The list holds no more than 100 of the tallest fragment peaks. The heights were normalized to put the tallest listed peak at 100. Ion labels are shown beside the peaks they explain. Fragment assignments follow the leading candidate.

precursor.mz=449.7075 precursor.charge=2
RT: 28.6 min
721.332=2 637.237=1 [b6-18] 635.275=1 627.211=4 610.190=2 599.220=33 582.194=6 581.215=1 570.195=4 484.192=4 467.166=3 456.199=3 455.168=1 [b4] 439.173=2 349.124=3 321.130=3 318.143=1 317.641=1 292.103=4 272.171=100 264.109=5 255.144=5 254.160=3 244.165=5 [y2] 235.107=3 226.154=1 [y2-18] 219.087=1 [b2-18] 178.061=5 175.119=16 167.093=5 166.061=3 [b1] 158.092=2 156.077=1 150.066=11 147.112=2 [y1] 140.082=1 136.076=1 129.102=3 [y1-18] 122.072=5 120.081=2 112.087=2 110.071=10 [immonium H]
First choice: [Formyl]-HASMAEPK
Confidence in the match: about even, 40%
Measured neutral mass: 897.400 Da

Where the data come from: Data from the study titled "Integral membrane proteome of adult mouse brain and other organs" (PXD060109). Organism(s): Mus musculus. Sample conditions: genotype: wild type; material: heart; extract: integral membrane fraction (carbonate-extracted); time: adult. Proteins were subjected to digestion with trypsin.